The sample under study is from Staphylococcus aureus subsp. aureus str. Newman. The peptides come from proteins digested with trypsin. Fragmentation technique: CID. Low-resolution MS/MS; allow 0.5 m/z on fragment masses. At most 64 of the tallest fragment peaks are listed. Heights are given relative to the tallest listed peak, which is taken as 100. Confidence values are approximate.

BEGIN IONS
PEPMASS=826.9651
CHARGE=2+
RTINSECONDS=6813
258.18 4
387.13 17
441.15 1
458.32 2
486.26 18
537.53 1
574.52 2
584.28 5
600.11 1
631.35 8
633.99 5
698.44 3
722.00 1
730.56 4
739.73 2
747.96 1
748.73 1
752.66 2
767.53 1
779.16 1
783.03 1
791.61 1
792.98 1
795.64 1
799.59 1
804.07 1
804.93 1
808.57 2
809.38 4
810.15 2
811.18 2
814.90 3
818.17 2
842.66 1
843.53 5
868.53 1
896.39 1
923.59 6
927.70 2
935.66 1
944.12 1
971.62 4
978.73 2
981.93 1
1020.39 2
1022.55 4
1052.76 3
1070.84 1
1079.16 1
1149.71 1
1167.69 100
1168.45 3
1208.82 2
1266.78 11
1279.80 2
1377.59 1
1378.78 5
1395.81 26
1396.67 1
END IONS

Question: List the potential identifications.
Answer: (+57.02)-TVEVPVQLVGEAVGAK (highly likely, 85%)

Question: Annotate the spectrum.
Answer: 574.52 y6, 631.35 y7, 730.56 y8, 843.53 y9, 971.62 y10, 1167.69 y12, 584.28 y12^2, 1266.78 y13, 633.99 y13^2, 1395.81 y14, 698.44 y14^2, 387.13 b3, 486.26 b4, 923.59 b8, 1022.55 b9, 1279.80 b12, 1052.76 y11-18, 458.32 a4, 1396.67 y14 iso1

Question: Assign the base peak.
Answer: m/z 1167.69 is assigned as y12, that is, the last 12 residues (PVQLVGEAVGAK), charge 1+.

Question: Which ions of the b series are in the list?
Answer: b3, b4, b8, b9 and b12.

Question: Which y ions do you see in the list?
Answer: y6, y7, y8, y9, y10, y12, y13 and y14.

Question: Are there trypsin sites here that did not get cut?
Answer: None were missed.